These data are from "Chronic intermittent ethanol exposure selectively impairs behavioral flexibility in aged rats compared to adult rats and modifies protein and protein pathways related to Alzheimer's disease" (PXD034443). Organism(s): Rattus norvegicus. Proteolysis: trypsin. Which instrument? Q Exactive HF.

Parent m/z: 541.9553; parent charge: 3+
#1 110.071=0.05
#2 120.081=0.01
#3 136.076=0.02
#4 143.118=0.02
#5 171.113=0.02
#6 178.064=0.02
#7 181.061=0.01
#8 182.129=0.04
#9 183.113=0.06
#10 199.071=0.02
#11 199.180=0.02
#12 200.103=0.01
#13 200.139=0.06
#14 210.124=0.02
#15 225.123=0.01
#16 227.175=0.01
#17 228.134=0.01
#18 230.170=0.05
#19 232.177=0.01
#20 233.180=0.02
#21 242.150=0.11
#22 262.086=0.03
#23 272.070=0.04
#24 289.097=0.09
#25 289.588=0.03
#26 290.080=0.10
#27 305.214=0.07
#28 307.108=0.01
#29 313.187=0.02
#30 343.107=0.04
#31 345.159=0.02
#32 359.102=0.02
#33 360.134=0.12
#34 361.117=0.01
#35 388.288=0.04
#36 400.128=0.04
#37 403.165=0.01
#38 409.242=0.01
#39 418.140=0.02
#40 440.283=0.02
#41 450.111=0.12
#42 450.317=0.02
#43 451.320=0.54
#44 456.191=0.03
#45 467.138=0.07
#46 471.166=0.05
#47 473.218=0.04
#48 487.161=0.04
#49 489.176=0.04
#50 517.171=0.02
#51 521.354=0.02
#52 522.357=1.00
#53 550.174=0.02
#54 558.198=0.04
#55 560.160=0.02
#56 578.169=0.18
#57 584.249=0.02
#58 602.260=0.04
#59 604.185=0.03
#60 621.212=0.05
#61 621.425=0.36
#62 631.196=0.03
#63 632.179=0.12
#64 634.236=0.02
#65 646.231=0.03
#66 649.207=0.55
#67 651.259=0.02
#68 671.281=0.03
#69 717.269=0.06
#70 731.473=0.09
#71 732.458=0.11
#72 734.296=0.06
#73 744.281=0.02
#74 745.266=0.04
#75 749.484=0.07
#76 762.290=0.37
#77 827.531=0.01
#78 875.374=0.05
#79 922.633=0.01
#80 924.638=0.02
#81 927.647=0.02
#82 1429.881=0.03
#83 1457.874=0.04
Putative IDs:
1. C[Carbamidomethyl]EC[Carbamidomethyl]QALLQVAK[TMTpro] (prob. 99%)
Molecular formula: C62[13C]7H119N17[15N]2O21S2; Calculated monoisotopic mass: 1622.8445 Da; Matched intensity: 80%; Backbone bonds with an ion: 9 of 10; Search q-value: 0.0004; Protein: cGMP-dependent 3',5'-cyclic phosphodiesterase (Pde2a, Q01062); Residues: 379-389; Species: Rattus norvegicus; Neutral mass: 1622.844 Da; Stretches of unproven order: C1-E2
Matched peaks:
451.32 y1+
522.36 y2+
621.43 y3+
749.48 y4+
290.08 b2+
450.11 b3+
578.17 b4+
649.21 b5+
762.29 b6+
875.37 b7+
731.47 y4-H2O+
732.46 y4-NH3+
272.07 b2-H2O+
560.16 b4-H2O+
631.20 b5-H2O+
632.18 b5-NH3+
744.28 b6-H2O+
745.27 b6-NH3+
262.09 a2+
550.17 a4+
621.21 a5+
734.30 a6+
143.12 VA-CO internal
171.11 VA internal
199.18 LL-CO internal
200.10 QA internal
200.14 QV-CO internal
227.18 LL internal
228.13 QV internal
242.15 LQ internal
289.10 C[Carbamidomethyl]Q internal
313.19 QAL internal
360.13 C[Carbamidomethyl]QA internal
400.13 EC[Carbamidomethyl]Q-H2O internal
418.14 EC[Carbamidomethyl]Q internal
473.22 C[Carbamidomethyl]QAL internal
489.18 EC[Carbamidomethyl]QA internal
305.21 tag ion